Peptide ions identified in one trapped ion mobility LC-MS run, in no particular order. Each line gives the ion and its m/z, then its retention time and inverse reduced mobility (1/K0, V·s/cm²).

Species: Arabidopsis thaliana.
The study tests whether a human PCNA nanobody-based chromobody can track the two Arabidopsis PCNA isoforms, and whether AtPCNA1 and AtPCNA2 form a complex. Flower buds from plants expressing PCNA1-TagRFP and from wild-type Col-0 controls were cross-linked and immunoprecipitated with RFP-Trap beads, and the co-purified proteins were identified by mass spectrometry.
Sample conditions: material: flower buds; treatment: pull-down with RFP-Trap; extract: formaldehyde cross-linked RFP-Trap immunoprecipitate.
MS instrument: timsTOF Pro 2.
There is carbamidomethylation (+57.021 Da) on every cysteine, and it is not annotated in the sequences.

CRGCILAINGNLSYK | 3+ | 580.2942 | 45.1 min | 0.815
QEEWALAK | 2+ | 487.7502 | 27.2 min | 0.864
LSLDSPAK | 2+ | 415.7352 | 20.4 min | 0.769
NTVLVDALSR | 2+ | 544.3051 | 41.7 min | 0.851
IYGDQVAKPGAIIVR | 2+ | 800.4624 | 35.9 min | 1.026
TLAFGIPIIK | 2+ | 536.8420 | 71.2 min | 0.870
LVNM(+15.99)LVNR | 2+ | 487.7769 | 21.1 min | 0.819
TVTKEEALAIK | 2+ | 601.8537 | 19.1 min | 0.962
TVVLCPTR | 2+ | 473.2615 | 21.2 min | 0.810
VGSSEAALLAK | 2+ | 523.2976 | 24.5 min | 0.856
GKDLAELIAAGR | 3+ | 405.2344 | 41.8 min | 0.758
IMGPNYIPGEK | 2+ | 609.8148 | 33.1 min | 0.891
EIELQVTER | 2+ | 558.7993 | 30.5 min | 0.870
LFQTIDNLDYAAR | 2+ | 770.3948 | 52.8 min | 1.027
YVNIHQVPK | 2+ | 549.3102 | 16.6 min | 0.862
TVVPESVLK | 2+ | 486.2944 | 33.7 min | 0.812
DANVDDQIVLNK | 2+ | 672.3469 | 29.4 min | 0.964
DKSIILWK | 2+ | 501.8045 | 41.1 min | 0.836
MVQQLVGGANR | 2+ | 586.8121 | 21.5 min | 0.879
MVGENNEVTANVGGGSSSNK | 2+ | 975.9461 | 18.4 min | 1.142
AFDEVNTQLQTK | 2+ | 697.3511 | 27.0 min | 0.973
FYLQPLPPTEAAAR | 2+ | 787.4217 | 53.6 min | 1.044
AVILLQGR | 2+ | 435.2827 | 34.7 min | 0.803
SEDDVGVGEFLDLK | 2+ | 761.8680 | 65.7 min | 1.011
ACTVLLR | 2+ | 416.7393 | 24.6 min | 0.775
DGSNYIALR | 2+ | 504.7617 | 28.2 min | 0.810
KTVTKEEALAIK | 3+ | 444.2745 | 15.1 min | 0.788
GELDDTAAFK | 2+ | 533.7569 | 25.3 min | 0.843
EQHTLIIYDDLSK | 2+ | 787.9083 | 44.9 min | 1.016
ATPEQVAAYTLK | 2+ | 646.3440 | 37.3 min | 0.941
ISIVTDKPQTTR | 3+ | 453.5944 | 18.5 min | 0.784
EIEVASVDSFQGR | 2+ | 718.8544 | 38.7 min | 0.974
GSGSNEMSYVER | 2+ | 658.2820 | 17.9 min | 0.929
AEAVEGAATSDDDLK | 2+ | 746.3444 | 16.9 min | 0.974
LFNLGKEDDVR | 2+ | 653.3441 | 32.3 min | 0.984
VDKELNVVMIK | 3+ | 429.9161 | 37.4 min | 0.808
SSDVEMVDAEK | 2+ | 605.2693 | 17.6 min | 0.883
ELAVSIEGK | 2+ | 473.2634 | 27.9 min | 0.821
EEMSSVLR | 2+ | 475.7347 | 23.1 min | 0.799
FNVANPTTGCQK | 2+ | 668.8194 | 20.4 min | 0.931
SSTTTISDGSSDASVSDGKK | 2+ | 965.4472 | 12.5 min | 1.160
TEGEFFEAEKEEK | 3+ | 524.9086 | 22.6 min | 0.831
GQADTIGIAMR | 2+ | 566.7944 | 31.7 min | 0.874
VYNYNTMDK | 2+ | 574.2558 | 16.2 min | 0.879
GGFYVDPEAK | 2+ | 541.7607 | 29.0 min | 0.899
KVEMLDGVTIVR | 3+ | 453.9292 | 45.2 min | 0.778
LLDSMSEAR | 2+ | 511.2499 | 21.8 min | 0.851
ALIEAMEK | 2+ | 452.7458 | 28.4 min | 0.792
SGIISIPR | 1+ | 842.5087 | 26.1 min | 1.214
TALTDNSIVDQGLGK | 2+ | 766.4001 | 40.5 min | 1.024
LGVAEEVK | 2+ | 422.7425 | 18.5 min | 0.779
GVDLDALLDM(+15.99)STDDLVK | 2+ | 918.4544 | 73.4 min | 1.132
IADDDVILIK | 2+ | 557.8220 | 46.3 min | 0.875
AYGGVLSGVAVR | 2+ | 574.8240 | 40.4 min | 0.886
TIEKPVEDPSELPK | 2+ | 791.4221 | 24.2 min | 1.017
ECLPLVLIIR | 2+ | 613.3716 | 75.1 min | 0.930
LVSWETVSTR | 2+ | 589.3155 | 36.6 min | 0.891
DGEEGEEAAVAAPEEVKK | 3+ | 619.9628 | 18.4 min | 0.925